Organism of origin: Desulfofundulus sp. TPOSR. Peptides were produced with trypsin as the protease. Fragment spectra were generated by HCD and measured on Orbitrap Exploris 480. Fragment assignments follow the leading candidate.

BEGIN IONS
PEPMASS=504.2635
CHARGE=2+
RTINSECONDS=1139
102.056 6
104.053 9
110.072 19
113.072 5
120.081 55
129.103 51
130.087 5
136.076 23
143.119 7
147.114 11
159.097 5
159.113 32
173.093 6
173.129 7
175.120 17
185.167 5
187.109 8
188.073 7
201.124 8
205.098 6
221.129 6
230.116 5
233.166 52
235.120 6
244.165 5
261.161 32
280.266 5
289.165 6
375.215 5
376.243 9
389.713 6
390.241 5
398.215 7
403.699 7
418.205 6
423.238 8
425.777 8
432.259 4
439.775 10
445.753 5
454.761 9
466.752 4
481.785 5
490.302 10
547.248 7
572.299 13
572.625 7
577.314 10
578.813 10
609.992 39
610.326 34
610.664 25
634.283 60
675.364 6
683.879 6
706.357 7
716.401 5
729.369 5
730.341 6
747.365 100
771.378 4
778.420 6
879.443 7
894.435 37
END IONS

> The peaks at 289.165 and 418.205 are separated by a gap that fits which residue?
The two peaks differ by 129.040; this matches glutamate (E), residue mass 129.043.

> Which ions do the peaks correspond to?
175.12 → y_1 +R
289.17 → y_2 +N
418.21 → y_3 +E
547.25 → y_4 +E
634.28 → y_5 +S
747.37 → y_6 +L
894.44 → y_7 +F
261.16 → b_2 +IF
730.34 → y_6-17
233.17 → a_2
173.13 → int. LS-28
201.12 → int. LS
102.06 → immonium E
120.08 → immonium F

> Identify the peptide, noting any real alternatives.
IFLSEENR, 99%